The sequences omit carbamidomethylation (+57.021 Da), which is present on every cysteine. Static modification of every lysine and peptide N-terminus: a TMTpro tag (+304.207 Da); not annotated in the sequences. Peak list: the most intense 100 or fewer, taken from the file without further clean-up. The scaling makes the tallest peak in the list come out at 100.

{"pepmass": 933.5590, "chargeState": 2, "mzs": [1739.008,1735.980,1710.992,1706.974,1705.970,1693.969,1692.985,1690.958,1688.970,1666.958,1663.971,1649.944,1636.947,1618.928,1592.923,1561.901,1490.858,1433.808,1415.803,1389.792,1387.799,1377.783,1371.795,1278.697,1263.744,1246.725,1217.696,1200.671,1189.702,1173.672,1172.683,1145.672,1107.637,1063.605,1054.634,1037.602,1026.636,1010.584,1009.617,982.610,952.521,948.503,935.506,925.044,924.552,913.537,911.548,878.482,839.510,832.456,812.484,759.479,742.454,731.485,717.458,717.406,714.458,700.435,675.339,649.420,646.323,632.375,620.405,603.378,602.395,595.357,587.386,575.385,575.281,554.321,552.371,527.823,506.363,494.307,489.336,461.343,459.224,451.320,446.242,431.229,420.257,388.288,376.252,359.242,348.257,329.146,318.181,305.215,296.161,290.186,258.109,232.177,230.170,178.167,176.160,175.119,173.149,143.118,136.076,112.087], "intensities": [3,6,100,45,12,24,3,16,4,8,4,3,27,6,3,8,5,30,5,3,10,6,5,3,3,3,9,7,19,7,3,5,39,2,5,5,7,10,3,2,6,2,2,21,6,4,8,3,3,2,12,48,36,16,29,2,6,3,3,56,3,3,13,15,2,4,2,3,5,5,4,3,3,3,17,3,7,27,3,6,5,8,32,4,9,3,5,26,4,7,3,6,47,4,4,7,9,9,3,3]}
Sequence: ALNRPPTYPTK
ID confidence: 99%
PTMs: only the fixed ones; Monoisotopic mass: 1865.1020 Da; Share of listed intensity explained: 47%; Bonds covered: 10 of 10; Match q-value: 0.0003; Protein: Eukaryotic translation initiation factor 5 (EIF5, P55010); Position in protein: 45-55; Taxon: Homo sapiens; Neutral mass: 1865.103 Da
Matched peaks: 112.087 [imm R-NH3] | 136.076 [imm Y] | 296.161 [int PPT] | 305.215 [whole tag] | 348.257 [a1] | 376.252 [b1] | 420.257 [b5-NH3^2] | 451.320 [y1] | 459.224 [int PPTY] | 461.343 [a2] | 489.336 [b2] | 527.823 [b7^2] | 552.371 [y2] | 554.321 [y7^2] | 575.385 [a3] | 603.378 [b3] | 632.375 [y8^2] | 649.420 [y3] | 731.485 [a4] | 742.454 [b4-NH3] | 759.479 [b4] | 812.484 [y4] | 839.510 [b5-NH3] | 913.537 [y5] | 924.552 [precursor-H2O^2] | 925.044 [precursor-NH3^2] | 1010.584 [y6] | 1026.636 [a7] | 1037.602 [b7-NH3] | 1054.634 [b7] | 1107.637 [y7] | 1189.702 [a8] | 1200.671 [b8-NH3] | 1217.696 [b8] | 1263.744 [y8] | 1377.783 [y9] | 1387.799 [a10] | 1415.803 [b10] | 1490.858 [y10]

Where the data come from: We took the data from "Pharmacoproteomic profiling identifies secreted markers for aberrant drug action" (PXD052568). Biological source: Homo sapiens. Experimental condition: strain: HepaRG. Digestion of the proteins employed trypsin.